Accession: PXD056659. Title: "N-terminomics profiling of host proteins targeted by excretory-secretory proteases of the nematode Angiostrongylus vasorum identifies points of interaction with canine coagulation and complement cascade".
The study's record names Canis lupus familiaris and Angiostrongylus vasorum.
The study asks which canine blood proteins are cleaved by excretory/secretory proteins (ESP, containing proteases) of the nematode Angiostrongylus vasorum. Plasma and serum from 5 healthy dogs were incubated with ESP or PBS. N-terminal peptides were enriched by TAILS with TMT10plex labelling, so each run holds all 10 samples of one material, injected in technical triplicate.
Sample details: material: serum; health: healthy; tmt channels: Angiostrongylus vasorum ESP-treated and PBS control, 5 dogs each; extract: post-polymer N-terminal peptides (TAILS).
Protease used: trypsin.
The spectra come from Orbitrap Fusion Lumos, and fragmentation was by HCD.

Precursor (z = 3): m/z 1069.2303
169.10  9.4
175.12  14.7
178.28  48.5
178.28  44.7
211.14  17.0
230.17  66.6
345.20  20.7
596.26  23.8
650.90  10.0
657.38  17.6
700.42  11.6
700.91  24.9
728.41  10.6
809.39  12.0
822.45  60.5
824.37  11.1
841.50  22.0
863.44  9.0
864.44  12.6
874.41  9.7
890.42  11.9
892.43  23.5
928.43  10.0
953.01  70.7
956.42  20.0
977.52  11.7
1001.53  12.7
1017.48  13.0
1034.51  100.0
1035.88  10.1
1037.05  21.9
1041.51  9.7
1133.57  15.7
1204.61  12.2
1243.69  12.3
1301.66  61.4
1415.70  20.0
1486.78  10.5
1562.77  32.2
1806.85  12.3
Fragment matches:
- 169.10: PA internal
- 175.12: y1
- 211.14: PL internal
- 230.17: tag ion
- 596.26: y4
- 657.38: b3
- 700.42: a4
- 700.91: b8^2
- 728.41: b4
- 822.45: b10^2
- 824.37: y6
- 841.50: b5
- 953.01: b12^2
- 1001.53: b13^2
- 1017.48: y8-NH3
- 1034.51: y8
- 1037.05: b14^2
- 1133.57: y9
- 1204.61: y10
- 1301.66: y11
- 1415.70: y12
- 1562.77: y13
Ranking: {"[TMT6plex]-QAK[Succinyl]ALSK[TMT6plex]DQDFNPAVPLVENFC[Carbamidomethyl]R": "85%", "another sequence or form": "15%"}
Modified residues: a TMT 6/10/11-plex tag on the N-terminus, succinylation on K3, a TMT 6/10/11-plex tag on K7 and carbamidomethylation on C22
Chemical formula: C136[13C]8H227N35[15N]2O43S
Calculated mass: 3204.6643 Da
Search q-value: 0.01
Order not shown by the fragments: Q1-K3, S6-D8, Q9-D10, P16-L17, V18-E19, N20-C22